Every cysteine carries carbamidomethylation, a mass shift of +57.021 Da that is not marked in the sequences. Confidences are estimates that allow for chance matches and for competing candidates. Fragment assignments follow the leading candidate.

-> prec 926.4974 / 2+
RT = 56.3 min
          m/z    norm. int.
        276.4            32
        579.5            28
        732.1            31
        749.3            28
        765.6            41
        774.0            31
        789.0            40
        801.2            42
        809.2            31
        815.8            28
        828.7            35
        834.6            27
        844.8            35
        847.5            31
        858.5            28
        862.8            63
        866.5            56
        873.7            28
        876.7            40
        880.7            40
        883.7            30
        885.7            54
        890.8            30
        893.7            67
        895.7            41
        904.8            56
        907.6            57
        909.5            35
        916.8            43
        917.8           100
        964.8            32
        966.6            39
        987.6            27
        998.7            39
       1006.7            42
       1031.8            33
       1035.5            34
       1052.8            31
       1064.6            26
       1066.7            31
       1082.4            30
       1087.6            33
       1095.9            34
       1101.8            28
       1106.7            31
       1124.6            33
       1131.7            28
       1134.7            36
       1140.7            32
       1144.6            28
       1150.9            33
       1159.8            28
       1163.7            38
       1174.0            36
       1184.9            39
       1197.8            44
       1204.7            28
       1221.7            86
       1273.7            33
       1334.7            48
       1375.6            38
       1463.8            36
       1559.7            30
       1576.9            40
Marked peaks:
- b2, 276.4
- y4, 579.5
- y6, 765.6
- y13 2+, 789.0
- y7, 893.7
- p-H2O 2+, 917.8
- y8, 1006.7
- b9, 1087.6
- y9, 1134.7
- y10-NH3, 1204.7
- y10, 1221.7
- b11, 1273.7
- y11, 1334.7
- y12, 1463.8
- y13, 1576.9
Peptide call: FQLEISQIKADFERK - 99%
Monoisotopic mass: 1850.9890 Da
Precursor mass error: -4.7 ppm
Share of listed intensity explained: 28%
Bonds covered: 9 of 14
Protein's organism: Pogona vitticeps
Residues whose order the peaks leave open: F1-Q2, A10-D11, F12-K15

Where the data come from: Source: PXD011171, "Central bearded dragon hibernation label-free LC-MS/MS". Species sampled: Pogona vitticeps. The protease here was trypsin. Data acquired on Orbitrap Fusion Lumos. Fragments were measured at unit resolution, so match them within 0.5 m/z.